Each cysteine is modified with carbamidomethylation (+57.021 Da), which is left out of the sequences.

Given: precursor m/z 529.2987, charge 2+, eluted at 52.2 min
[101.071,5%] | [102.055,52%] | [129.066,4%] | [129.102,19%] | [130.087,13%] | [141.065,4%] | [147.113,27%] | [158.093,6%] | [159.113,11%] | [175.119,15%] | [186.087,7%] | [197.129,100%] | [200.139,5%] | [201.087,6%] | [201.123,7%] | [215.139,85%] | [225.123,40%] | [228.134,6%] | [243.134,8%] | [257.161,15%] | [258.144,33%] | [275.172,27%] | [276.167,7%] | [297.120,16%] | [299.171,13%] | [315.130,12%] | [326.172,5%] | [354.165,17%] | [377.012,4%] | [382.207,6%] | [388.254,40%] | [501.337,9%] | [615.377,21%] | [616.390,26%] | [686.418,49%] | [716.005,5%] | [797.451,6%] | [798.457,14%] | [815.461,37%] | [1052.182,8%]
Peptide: ELEANLLQK (confidence 0.99)
Chemical formula: C46H80N12O16
Calculated mass: 1056.5815 Da
Precursor mass error: +1.2 ppm
Explained intensity: 73%
Protein match: Male fertility factor kl3 (kl-3, A8Y5B7)
Position in protein: 3722-3730
Organism: Drosophila melanogaster
Measured neutral mass: 1056.583 Da
Order not fixed by the main ion series: E1-L2
Ion assignments: {"101.071": "immonium Q", "102.055": "a1", "129.102": "y1-18", "130.087": "y1-17", "147.113": "y1", "158.093": "int. AN-28", "186.087": "int. AN", "200.139": "int. NL-28", "201.087": "int. EA", "215.139": "a2", "225.123": "b2-18", "228.134": "int. NL", "243.134": "b2", "257.161": "y2-18", "258.144": "y2-17", "275.172": "y2", "297.120": "int. EAN-18", "299.171": "int. ANL", "315.130": "int. EAN", "354.165": "b3-18", "388.254": "y3", "501.337": "y4", "615.377": "y5", "686.418": "y6", "797.451": "y7-18", "815.461": "y7"}

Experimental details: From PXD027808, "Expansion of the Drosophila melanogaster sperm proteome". Species sampled: Drosophila melanogaster. Sample details: strain: w1118; material: sperm from seminal vesicles; time: 7 days old; medium: cornmeal medium. The digest was prepared with trypsin. Measurements were performed with Q Exactive as the instrument.